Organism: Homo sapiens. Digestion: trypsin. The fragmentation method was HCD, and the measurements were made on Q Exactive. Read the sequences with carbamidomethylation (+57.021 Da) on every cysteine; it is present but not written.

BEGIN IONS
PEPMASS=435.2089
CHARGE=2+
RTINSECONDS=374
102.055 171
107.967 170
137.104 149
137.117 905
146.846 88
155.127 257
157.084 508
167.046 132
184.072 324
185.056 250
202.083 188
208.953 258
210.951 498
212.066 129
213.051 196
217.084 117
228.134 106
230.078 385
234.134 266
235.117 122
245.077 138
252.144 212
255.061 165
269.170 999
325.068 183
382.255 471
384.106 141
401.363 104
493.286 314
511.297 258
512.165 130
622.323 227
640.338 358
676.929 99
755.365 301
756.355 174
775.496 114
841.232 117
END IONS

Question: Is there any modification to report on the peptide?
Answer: Yep: a heavy SILAC label on K7.

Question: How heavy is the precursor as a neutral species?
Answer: Taking the proton mass 1.00728 off the m/z and then multiplying by 2 gives 868.403 Da.

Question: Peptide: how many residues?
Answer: The peptide has 7 residues.

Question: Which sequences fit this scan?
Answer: NDEELNK(+8), 0.99

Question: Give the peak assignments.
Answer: immonium E (102.055) | y1-18 (137.117) | y1 (155.127) | a2 (202.083) | b2-18 (212.066) | b2-17 (213.051) | internal-DE-28 (217.084) | internal-LN (228.134) | b2 (230.078) | internal-DE (245.077) | y2-17 (252.144) | y2 (269.170) | y3 (382.255) | y4-18 (493.286) | y4 (511.297) | y5-18 (622.323) | y5 (640.338) | y6 (755.365)